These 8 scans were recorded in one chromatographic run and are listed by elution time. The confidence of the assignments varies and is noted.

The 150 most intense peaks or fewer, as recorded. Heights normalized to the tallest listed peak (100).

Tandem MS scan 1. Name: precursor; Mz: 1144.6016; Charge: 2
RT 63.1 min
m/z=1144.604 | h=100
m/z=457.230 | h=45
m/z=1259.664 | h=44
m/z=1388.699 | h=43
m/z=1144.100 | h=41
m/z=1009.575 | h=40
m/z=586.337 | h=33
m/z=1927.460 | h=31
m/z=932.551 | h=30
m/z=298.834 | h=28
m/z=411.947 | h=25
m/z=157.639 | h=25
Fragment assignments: b4 = 457.23, y6 = 586.34, y10 = 1009.58, precursor++ = 1144.10, precursor++ isotope = 1144.60, y12 = 1259.66, y13 = 1388.70
Top hit: DVELLSNKESYPNIVVGTPGR picked at isotope +1
Estimated probability: 90%
Elemental formula: C100H163N27O34
Calculated mass: 2286.1856 Da
Cleavages seen: 5 of 20

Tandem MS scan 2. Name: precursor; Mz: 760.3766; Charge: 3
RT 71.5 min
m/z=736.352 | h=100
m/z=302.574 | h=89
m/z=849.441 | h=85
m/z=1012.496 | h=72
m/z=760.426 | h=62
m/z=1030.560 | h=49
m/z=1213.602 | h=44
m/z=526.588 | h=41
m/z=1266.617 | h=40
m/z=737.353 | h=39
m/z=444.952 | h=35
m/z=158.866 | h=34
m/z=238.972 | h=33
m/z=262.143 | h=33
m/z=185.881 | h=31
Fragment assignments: y2 = 262.14, y6 = 736.35, y6 isotope = 737.35, y7 = 849.44, y8 = 1012.50, b11 = 1266.62
Top hit: ILQHMVDTQAEYIMELTDK picked at isotope +1
Estimated probability: 60%

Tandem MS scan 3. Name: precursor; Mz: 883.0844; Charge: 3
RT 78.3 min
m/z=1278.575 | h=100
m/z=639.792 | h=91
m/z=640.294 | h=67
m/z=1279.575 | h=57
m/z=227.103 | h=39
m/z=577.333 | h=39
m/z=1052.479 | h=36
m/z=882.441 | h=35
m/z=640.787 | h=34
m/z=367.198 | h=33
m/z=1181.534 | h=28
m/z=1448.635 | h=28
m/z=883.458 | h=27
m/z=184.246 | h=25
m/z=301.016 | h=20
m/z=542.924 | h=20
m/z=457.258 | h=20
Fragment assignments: internal PE = 227.10, y3 = 367.20, y5 = 577.33, y11++ = 639.79, y11++ isotope = 640.29, y9 = 1052.48, y10 = 1181.53, y11 = 1278.58, y11 isotope = 1279.58
Top hit: ITSFLSYC(cam)GGLPAPEC(cam)SNNPLGYK picked at isotope +2
Estimated probability: 60%

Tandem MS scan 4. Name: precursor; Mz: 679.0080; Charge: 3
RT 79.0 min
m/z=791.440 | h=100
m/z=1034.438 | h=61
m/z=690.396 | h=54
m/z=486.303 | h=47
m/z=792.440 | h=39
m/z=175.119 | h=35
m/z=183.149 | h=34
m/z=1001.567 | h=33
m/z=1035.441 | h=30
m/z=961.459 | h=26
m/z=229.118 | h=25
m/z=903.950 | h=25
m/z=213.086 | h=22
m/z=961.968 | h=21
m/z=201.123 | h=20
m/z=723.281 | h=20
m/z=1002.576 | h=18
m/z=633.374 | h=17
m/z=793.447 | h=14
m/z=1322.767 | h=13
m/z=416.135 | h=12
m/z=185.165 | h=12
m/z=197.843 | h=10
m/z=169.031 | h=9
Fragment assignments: y1 = 175.12, a2 = 201.12, internal PD = 213.09, b2 = 229.12, y4 = 486.30, y5 = 633.37, y6 = 690.40, b7 = 723.28, y7 = 791.44, y7 isotope = 792.44, y7 2nd isotope = 793.45, y17++ = 903.95, y18++ = 961.46, y18++ isotope = 961.97, y9 = 1001.57, y9 isotope = 1002.58, b10 = 1034.44, b10 isotope = 1035.44
Top hit: IDATANDVPDPITGFPTLR with a sodium ion in place of a proton (+21.982 Da); the site is not settled
Estimated probability: 90%

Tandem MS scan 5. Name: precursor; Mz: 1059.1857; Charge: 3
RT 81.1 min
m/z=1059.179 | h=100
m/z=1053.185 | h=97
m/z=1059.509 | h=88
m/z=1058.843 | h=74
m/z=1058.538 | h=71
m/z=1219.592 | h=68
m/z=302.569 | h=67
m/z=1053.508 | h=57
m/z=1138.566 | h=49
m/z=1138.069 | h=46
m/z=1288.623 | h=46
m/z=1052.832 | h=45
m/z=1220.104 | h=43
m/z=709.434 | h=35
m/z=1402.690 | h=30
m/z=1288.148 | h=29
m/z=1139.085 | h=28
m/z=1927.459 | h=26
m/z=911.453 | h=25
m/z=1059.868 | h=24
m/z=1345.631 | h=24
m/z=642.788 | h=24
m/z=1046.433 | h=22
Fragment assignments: y7 = 709.43, precursor-H2O+++ = 1052.83, precursor-NH3+++ = 1053.19, precursor+++ = 1058.84, precursor+++ isotope = 1059.18, precursor+++ 2nd isotope = 1059.51, y20++ = 1138.07, y20++ isotope = 1138.57, y21++ = 1219.59, y21++ isotope = 1220.10, y22++ = 1288.15, y23++ = 1345.63
Top hit: ELELDHYGFTERDLDEEFNLGPGILPR picked at isotope +1
Estimated probability: 60%

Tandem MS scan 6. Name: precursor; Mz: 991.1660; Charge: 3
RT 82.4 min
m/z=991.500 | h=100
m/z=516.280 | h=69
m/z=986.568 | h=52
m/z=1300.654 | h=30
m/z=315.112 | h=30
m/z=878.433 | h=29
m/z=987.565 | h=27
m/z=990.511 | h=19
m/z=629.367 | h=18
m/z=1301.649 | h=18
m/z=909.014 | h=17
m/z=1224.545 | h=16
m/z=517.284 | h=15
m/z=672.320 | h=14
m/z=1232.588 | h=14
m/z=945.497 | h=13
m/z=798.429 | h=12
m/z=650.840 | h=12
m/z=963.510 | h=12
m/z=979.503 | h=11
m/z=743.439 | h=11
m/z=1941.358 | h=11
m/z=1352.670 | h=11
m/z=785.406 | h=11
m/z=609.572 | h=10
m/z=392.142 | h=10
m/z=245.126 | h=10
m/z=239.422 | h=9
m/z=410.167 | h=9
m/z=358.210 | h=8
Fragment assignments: internal PGC(cam) = 315.11, internal PFL = 358.21, y5 = 516.28, y5 isotope = 517.28, y6 = 629.37, y12++ = 650.84, internal PGC(cam)PFL = 672.32, b7 = 798.43, b8 = 945.50, y9 = 986.57, y9 isotope = 987.57, y12 = 1300.65, y12 isotope = 1301.65, b24-H2O++ = 1352.67
Top hit: LGKEQELFFFDEVSPGC(cam)PFLLPNGTK picked at isotope +2
Estimated probability: 60%

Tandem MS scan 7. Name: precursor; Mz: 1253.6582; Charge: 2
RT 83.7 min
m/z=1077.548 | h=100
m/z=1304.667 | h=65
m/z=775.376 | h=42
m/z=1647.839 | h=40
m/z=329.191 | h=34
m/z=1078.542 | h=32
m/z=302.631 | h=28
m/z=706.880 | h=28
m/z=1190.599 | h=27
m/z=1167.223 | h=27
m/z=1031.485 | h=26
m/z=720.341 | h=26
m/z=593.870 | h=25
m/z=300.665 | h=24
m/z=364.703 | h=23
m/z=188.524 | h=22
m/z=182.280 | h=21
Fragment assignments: y8 = 720.34, y11 = 1077.55, y11 isotope = 1078.54, y13 = 1304.67, y16 = 1647.84
Top hit: IELSSSLQTEINLPFITADASGAK picked at isotope +1
Estimated probability: 60%

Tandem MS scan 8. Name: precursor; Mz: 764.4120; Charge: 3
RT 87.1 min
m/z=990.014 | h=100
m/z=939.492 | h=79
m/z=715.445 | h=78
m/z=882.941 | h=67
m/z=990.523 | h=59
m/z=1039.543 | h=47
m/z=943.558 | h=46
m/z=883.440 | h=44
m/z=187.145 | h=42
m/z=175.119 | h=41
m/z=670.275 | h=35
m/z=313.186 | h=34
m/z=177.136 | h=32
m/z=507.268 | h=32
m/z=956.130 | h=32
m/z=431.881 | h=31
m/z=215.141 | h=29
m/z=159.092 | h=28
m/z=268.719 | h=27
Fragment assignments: y1 = 175.12, internal TI-CO = 187.15, internal TI = 215.14, b3 = 313.19, y7 = 715.45, y16++ = 882.94, y16++ isotope = 883.44, y17++ = 939.49, y9 = 943.56, y18++ = 990.01, y18++ isotope = 990.52, y19++ = 1039.54
Top hit: VNVTIEEAVEEIDIGGVTLLR with a sodium ion in place of a proton (+21.982 Da) (unlocalised)
Estimated probability: 40%

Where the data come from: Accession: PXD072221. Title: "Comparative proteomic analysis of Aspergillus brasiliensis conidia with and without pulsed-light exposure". The analysed material came from Aspergillus brasiliensis CBS 101740. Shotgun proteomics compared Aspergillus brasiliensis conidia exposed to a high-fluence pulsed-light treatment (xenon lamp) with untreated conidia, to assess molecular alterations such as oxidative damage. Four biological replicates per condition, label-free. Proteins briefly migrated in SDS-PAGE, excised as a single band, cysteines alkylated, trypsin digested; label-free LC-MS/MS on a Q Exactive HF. Sample conditions: strain: CBS 101740; material: conidia; treatment: untreated control; dose: 0 J/cm2. Proteins were proteolysed with trypsin. Acquired on Q Exactive HF.